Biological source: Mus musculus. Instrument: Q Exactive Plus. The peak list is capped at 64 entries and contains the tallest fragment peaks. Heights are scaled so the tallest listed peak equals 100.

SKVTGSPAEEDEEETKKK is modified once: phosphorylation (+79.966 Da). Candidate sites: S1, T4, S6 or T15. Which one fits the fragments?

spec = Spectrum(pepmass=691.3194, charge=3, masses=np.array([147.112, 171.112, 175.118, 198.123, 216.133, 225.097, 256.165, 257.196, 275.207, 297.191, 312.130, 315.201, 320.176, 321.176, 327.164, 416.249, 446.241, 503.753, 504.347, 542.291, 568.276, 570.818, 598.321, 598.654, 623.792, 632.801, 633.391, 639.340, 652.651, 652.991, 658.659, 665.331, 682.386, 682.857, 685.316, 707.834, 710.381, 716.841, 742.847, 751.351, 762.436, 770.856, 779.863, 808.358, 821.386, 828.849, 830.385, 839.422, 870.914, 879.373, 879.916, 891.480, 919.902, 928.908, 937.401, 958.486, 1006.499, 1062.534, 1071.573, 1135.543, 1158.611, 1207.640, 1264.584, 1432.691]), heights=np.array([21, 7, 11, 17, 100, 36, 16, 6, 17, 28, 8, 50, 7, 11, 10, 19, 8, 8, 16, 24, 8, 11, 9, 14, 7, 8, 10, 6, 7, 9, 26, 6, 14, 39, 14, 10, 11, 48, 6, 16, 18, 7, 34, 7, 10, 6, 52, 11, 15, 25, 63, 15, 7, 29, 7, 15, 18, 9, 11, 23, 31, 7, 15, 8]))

Judged by b(4) at 416.249 and y(14)^2+ at 828.849, the fit is to S6 and not to T4. The modification must be on S6, not on S1, to fit b(2) at 216.133, b(3) at 315.201 and y(16)^2+ at 928.908. The site that agrees with y(12)^2+ at 716.841, y(8) at 1006.499 and y(9) at 1135.543 is S6 and not T15. The location is S6: SKVTGS[+79.9663]PAEEDEEETKKK.

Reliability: 99%
Assigned peaks:
m/z 147.112: y(1)
m/z 198.123: b(2)-18
m/z 216.133: b(2)
m/z 257.196: y(2)-18
m/z 275.207: y(2)
m/z 297.191: b(3)-18
m/z 315.201: b(3)
m/z 320.176: b(7)-98^2+
m/z 416.249: b(4)
m/z 446.241: y(7)^2+
m/z 503.753: y(8)^2+
m/z 504.347: y(4)
m/z 542.291: b(6)-98
m/z 568.276: y(9)^2+
m/z 623.792: y(10)-18^2+
m/z 632.801: y(10)^2+
m/z 633.391: y(5)
m/z 639.340: b(7)-98
m/z 658.659: prec-98^3+
m/z 685.316: prec-18^3+
m/z 707.834: y(12)-18^2+
m/z 710.381: b(8)-98
m/z 716.841: y(12)^2+
m/z 751.351: y(13)-98^2+
m/z 762.436: y(6)
m/z 779.863: y(14)-98^2+
m/z 808.358: b(8)
m/z 828.849: y(14)^2+
m/z 830.385: y(15)-98^2+
m/z 839.422: b(9)-98
m/z 879.373: y(15)^2+
m/z 879.916: y(16)-98^2+
m/z 891.480: y(7)
m/z 919.902: y(16)-18^2+
m/z 928.908: y(16)^2+
m/z 937.401: b(9)
m/z 1006.499: y(8)
m/z 1135.543: y(9)
m/z 1264.584: y(10)